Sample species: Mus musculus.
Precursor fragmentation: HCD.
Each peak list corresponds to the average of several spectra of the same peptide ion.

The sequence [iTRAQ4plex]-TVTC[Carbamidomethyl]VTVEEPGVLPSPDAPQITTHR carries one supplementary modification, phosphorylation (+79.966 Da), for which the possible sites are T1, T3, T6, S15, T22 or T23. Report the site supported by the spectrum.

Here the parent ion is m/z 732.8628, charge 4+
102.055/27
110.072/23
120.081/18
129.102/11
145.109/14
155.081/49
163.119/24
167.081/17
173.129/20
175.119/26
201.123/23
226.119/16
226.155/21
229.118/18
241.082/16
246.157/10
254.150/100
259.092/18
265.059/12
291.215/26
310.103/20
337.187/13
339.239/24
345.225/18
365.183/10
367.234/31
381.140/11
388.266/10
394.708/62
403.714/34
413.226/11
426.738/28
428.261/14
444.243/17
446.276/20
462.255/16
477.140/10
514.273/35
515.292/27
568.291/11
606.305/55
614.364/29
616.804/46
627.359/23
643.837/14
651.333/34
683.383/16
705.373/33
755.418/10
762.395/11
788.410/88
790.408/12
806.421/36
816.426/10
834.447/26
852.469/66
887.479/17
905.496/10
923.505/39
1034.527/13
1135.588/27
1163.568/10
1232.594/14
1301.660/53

It is on S15, making the peptide [iTRAQ4plex]-TVTC[Carbamidomethyl]VTVEEPGVLPS[Phospho]PDAPQITTHR. Putting the modification on S15 matches y_4 at 514.273, y_7 at 852.469 and y_8 at 923.505; putting it on T22 does not. A modification at S15 accounts for y_4 at 514.273, y_7 at 852.469 and y_8 at 923.505, whereas one at T23 does not. When tested against b_6 at 806.421, b_8 at 1034.527 and b_9 at 1163.568, the placement at S15 holds and the placement at T6 does not.

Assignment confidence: secure, 99%
Annotation: E immonium 102.055, H immonium 110.072, cleaved tag 145.109, internal PG 155.081, internal VT-CO 173.129, y_1 175.119, internal VT 201.123, internal PQ 226.119, internal VE 229.118, internal EE-H2O 241.082, b_1 246.157, internal PGV 254.150, internal EE 259.092, internal PS[Phospho] 265.059, b_2 345.225, internal PGVL 367.234, y_3 413.226, y_7^2 426.738, b_3-H2O 428.261, internal QITT 444.243, b_3 446.276, y_8^2 462.255, internal PS[Phospho]PD 477.140, y_4 514.273, y_10^2 568.291, b_4 606.305, y_5 627.359, y_12-H3PO4^2 651.333, b_5 705.373, y_6 755.418, b_6-H2O 788.410, b_6 806.421, y_7 852.469, b_7-H2O 887.479, b_7 905.496, y_8 923.505, b_8 1034.527, y_10 1135.588, b_9 1163.568, y_12-H3PO4 1301.660